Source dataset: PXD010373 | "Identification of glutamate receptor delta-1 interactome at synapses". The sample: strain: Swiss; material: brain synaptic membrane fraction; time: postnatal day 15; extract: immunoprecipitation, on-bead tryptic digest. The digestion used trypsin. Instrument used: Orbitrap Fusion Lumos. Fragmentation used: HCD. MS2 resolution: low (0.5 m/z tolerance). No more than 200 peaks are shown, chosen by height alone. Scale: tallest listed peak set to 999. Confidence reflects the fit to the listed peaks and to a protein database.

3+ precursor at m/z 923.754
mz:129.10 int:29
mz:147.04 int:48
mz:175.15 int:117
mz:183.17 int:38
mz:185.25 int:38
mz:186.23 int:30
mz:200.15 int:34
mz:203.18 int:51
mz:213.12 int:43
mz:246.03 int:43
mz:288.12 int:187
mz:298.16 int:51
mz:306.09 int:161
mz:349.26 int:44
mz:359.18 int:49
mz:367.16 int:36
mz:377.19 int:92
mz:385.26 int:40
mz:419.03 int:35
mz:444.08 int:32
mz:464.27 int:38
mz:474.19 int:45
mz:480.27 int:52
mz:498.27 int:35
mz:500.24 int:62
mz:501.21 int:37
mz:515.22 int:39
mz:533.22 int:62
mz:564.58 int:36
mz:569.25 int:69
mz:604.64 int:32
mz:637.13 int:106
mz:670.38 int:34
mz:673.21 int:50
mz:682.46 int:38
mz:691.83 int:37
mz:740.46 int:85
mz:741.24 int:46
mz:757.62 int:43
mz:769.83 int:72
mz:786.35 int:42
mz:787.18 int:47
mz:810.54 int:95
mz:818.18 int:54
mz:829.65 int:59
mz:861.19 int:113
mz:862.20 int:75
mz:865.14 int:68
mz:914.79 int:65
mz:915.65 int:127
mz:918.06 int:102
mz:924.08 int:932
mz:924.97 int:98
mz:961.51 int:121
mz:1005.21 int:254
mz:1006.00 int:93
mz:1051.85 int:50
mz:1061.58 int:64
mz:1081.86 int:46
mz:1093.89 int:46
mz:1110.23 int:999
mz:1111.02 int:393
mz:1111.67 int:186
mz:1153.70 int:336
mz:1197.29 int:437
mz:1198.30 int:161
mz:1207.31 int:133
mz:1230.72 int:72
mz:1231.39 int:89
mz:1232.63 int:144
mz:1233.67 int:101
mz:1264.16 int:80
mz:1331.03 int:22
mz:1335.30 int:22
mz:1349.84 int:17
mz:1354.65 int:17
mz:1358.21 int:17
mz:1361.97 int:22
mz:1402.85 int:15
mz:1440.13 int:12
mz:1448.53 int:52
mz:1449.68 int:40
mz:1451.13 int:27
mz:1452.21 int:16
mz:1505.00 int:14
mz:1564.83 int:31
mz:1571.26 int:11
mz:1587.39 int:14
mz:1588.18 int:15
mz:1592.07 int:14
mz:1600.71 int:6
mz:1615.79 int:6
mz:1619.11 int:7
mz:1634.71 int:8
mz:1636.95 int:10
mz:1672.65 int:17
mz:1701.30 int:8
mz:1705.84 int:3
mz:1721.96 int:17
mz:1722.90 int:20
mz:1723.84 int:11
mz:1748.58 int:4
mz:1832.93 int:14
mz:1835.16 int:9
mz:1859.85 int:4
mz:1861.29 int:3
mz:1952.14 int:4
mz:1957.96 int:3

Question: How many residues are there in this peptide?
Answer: It has 26 residues.

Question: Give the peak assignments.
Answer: 175.15 y1, 500.24 y4, 1634.71 y14, 818.18 y14++, 861.19 y15++, 961.51 y17++, 1005.21 y18++, 1061.58 y19++, 1110.23 y20++, 740.46 y20+++, 1153.70 y21++, 1197.29 y22++, 1232.63 y23++, 306.09 b3, 377.19 b4, 464.27 b5, 288.12 b3-H2O, 359.18 b4-H2O, 533.22 b6-H2O, 147.04 a2

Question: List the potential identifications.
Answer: SSMASSPISSISADSFYADIDHHTSR
Reliability: confident

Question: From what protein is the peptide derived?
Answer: Protein piccolo (Pclo, Q9QYX7), residues 3947 to 3972.

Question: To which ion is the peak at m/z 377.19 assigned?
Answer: That peak, m/z 377.19, is b4: the first 4 residues (SSMA), charge 1+.

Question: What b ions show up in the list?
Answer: b3, b4 and b5.

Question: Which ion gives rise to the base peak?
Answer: m/z 1110.23 represents y20++, namely the last 20 residues (PISSISADSFYADIDHHTSR), charge 2+.